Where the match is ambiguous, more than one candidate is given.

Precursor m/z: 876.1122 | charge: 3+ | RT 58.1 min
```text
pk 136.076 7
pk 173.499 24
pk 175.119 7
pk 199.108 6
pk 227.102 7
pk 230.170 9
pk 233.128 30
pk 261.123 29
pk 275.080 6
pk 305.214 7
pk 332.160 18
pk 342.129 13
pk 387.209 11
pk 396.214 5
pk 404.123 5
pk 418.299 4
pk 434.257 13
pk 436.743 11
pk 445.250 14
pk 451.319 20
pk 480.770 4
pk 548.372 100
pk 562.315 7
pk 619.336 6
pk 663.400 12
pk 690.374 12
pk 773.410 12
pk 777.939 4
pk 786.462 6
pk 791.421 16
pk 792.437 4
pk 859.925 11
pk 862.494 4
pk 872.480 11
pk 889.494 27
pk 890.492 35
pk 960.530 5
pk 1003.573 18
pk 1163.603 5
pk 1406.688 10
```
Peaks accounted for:
| m/z | ion |
|---|---|
| 451.319 | y(1) |
| 548.372 | y(2) |
| 663.400 | y(3) |
| 792.437 | y(4) |
| 889.494 | y(5) |
| 445.250 | y(5) 2+ |
| 960.530 | y(6) |
| 480.770 | y(6) 2+ |
| 434.257 | b(1) |
| 562.315 | b(2) |
| 619.336 | b(3) |
| 690.374 | b(4) |
| 791.421 | b(5) |
| 890.492 | b(6) |
| 1003.573 | b(7) |
| 1163.603 | b(8) |
| 1406.688 | b(11) |
| 859.925 | y(13)-H2O 2+ |
| 773.410 | b(5)-H2O |
| 872.480 | b(6)-H2O |
| 862.494 | a(6) |
| 199.108 | internal EP-CO |
| 227.102 | internal EP |
| 233.128 | internal PY-CO |
| 261.123 | internal PY |
| 275.080 | internal C[+57.0215]GG |
| 332.160 | internal PYA |
| 342.129 | internal PED |
| 404.123 | internal C[+57.0215]GGE |
| 136.076 | Y immonium |
| 305.214 | whole tag |
First choice: [+304.2071]-EQGATVLC[+57.0215]GGEPYAPEDPK[+304.2071]
Chance of being right: 0.99
Precursor mass error: -3.6 ppm
Explained intensity: 85%
Bonds covered: 15 of 18
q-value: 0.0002
Source protein: 4-trimethylaminobutyraldehyde dehydrogenase (Aldh9a1, Q9JLJ3)
Position in protein: 348-366
Observed mass: 2625.315 Da
Residues whose order the peaks leave open: G9-E11, P12-Y13

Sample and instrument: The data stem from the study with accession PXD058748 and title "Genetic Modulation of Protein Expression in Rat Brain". Organism(s): Rattus norvegicus. Conditions of this sample: material: whole brain. The protease used was trypsin. Spectra from Orbitrap Fusion, fragmentation method HCD.